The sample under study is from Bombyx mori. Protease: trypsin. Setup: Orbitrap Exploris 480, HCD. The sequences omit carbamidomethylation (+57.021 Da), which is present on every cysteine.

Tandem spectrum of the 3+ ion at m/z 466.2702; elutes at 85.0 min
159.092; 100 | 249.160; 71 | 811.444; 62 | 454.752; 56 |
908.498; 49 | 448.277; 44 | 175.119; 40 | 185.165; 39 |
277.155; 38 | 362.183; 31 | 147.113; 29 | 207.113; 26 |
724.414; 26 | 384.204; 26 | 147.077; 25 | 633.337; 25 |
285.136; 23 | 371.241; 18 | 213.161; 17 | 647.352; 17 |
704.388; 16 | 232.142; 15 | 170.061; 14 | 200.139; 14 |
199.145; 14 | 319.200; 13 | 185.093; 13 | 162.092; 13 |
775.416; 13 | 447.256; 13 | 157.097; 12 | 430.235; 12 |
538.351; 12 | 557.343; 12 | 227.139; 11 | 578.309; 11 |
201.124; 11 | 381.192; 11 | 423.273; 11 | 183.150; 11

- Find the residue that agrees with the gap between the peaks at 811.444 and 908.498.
  The difference is 97.054, which corresponds to proline (P), residue mass 97.053.

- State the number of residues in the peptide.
  Its length is 12 residues.

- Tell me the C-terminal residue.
  Arginine (R).

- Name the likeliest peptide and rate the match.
  YLVLPSGELHIR (very high)

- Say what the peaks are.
    175.12 y1
  249.16 a2
  277.16 b2
  454.75 y8^2+
  538.35 y4
  724.41 y6
  811.44 y7
  908.50 y8

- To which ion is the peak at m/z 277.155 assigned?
  m/z 277.155: b2, the first 2 residues (YL), charge 1+.